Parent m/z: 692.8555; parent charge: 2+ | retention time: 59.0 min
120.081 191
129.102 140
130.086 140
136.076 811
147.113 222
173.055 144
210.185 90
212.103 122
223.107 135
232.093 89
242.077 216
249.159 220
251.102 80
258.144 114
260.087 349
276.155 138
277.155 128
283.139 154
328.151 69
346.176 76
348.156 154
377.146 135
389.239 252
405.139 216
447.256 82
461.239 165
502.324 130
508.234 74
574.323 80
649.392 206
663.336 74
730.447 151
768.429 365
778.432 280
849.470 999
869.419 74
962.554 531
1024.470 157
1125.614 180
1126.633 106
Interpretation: DGSYLAEFLLEK
Assignment confidence: very strong, 99%
Monoisotopic mass: 1383.6922 Da; Precursor error: +3.1 ppm; Explained intensity: 78%; Bond coverage: 10 of 11; Protein match: GDP-mannose 4,6 dehydratase (GMDS, O60547); Residues whose order the peaks leave open: D1-G2
Assignments:
120.081  imm. F
129.102  y1-H2O
130.086  y1-NH3
136.076  imm. Y
147.113  y1
173.055  b2
223.107  int SY-CO
232.093  a3
242.077  b3-H2O
249.159  int YL-CO
251.102  int SY
258.144  y2-H2O
260.087  b3
276.155  y2
277.155  int YL
348.156  int AEF
389.239  y3
405.139  b4-H2O
461.239  int LAEF
502.324  y4
649.392  y5
778.432  y6
849.470  y7
962.554  y8
1125.614  y9

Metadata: Derived from Homo sapiens. Peptide fragmentation: HCD.